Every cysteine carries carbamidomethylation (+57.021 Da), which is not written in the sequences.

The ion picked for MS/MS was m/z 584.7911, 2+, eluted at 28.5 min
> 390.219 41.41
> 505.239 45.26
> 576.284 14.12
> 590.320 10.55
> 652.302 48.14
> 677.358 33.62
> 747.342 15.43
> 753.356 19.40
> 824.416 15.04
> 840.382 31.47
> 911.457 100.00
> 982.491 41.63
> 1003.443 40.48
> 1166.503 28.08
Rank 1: WASFSTGEKR
Estimated probability: 99%
Modified residues: none
Molecular formula: C52H77N15O16
Calculated mass: 1167.5673 Da
Error: +0.3 ppm
Intensity explained: 44%
Bonds covered: 5 of 9
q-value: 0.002
Peptide ends: one end was not made by the enzyme
Annotation: 911.457 is y8; 982.491 is y9; 677.358 is y6; 824.416 is y7; 576.284 is parent-NH3^2; 590.320 is y5

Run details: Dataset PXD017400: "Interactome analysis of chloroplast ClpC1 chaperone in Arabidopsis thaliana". The analysed material came from Arabidopsis thaliana. Sample details: material: rosette leaf, StrepTactin affinity eluate. Protein digestion was performed with trypsin. Data acquired on Q Exactive.